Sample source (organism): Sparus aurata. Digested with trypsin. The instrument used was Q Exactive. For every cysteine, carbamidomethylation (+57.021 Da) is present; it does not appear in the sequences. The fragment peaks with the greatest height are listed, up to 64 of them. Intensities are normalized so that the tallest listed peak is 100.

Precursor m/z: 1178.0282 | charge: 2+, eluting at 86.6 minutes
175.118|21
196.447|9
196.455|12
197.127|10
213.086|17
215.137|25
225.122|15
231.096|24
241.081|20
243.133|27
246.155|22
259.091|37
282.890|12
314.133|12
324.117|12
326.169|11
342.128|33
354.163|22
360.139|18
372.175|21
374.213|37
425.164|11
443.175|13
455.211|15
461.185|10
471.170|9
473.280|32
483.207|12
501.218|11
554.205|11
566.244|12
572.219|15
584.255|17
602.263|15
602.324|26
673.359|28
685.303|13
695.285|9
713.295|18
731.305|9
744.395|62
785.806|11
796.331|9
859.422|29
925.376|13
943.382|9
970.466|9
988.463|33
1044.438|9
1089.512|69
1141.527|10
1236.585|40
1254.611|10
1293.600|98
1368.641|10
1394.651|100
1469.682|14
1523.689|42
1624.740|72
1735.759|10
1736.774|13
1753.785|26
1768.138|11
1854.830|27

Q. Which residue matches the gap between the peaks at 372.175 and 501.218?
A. Spacing 129.043 -> glutamate (E), residue mass 129.043.

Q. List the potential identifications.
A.
1. ELEETETETGFTEDAAEVQAR	0.99

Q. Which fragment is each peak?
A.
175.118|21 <y1>
196.447|9 <?>
196.455|12 <?>
197.127|10 <?>
213.086|17 <ET-H2O internal>
215.137|25 <a2>
225.122|15 <b2-H2O>
231.096|24 <ET internal>
241.081|20 <EE-H2O internal>
243.133|27 <b2>
246.155|22 <y2>
259.091|37 <EE internal>
282.890|12 <?>
314.133|12 <?>
324.117|12 <?>
326.169|11 <?>
342.128|33 <EET-H2O internal>
354.163|22 <b3-H2O>
360.139|18 <EET internal>
372.175|21 <b3>
374.213|37 <y3>
425.164|11 <?>
443.175|13 <?>
455.211|15 <?>
461.185|10 <ETET internal>
471.170|9 <?>
473.280|32 <y4>
483.207|12 <b4-H2O>
501.218|11 <b4>
554.205|11 <?>
566.244|12 <?>
572.219|15 <?>
584.255|17 <b5-H2O>
602.263|15 <b5>
602.324|26 <y5>
673.359|28 <y6>
685.303|13 <?>
695.285|9 <?>
713.295|18 <b6-H2O>
731.305|9 <b6>
744.395|62 <y7>
785.806|11 <?>
796.331|9 <?>
859.422|29 <y8>
925.376|13 <?>
943.382|9 <b8-H2O>
970.466|9 <?>
988.463|33 <y9>
1044.438|9 <b9-H2O>
1089.512|69 <y10>
1141.527|10 <?>
1236.585|40 <y11>
1254.611|10 <?>
1293.600|98 <y12>
1368.641|10 <?>
1394.651|100 <y13>
1469.682|14 <?>
1523.689|42 <y14>
1624.740|72 <y15>
1735.759|10 <y16-H2O>
1736.774|13 <y16-H2O iso1>
1753.785|26 <y16>
1768.138|11 <?>
1854.830|27 <y17>

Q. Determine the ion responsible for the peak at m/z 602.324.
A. m/z 602.324 = y5; the last 5 residues (EVQAR), charge 1+.

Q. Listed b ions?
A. b2, b3, b4, b5 and b6.

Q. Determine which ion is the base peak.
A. Identity of m/z 1394.651: y13 - the last 13 residues (TGFTEDAAEVQAR), charge 1+.